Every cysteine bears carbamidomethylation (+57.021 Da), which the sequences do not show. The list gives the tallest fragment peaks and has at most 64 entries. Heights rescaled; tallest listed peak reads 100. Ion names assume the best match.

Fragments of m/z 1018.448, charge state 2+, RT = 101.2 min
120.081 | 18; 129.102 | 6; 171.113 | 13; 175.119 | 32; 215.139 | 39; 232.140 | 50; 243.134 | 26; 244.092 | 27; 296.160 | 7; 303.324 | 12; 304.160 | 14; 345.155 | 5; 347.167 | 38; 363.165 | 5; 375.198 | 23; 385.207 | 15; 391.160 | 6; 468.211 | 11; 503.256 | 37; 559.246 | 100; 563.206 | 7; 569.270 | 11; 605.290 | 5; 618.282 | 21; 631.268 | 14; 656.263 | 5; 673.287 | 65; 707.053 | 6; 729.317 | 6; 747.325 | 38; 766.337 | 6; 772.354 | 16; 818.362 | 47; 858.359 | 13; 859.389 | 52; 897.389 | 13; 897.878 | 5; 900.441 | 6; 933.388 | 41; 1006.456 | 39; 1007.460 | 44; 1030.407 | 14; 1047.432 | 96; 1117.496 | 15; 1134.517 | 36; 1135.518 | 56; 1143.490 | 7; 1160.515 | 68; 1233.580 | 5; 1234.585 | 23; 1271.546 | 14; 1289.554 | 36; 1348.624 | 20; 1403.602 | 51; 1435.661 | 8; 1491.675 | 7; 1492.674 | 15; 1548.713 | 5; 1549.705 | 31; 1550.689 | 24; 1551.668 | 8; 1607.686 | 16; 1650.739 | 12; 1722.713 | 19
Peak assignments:
ion	m/z
y1 +R	175.119
y2 +E	304.160
y3 +A	375.198
y4 +Q	503.256
y5 +D	618.282
y7 +AE	818.362
y8 +D	933.388
y9 +N	1047.432
y10 +L	1160.515
y12 +NE	1403.602
y14 +GF	1607.686
y15 +N[Deamidated]	1722.713
b2 +EL	243.134
b7	747.325
b12	1289.554
y9-NH3	1030.407
y10-NH3	1143.490
b3-H2O	296.160
b5-H2O	468.211
b7-H2O	729.317
b8-H2O	858.359
b12-H2O	1271.546
a2	215.139
internal-NE	244.092
internal-FNE	391.160
imm F	120.081
Plausible peptides:
#1 ELAN[Deamidated]GFNELNDAEDQAER (99%)
Elemental formula: C83H126N24O36
Matched intensity: 47%
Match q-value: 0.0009

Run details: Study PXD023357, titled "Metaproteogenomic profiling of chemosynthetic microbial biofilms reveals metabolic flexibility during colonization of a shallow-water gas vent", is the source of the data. Sample details: organism: microbial mat metagenome (Epsilon- and Gammaproteobacteria); material: filamentous microbial biofilm; setting: shallow-water marine gas vent, about 3 m depth; extract: total protein, Laemmli buffer and urea, in-gel trypsin digest; method: label-free nanoLC-MS/MS, C18, Q Exactive HF, data-dependent acquisition. Digestion enzyme: trypsin.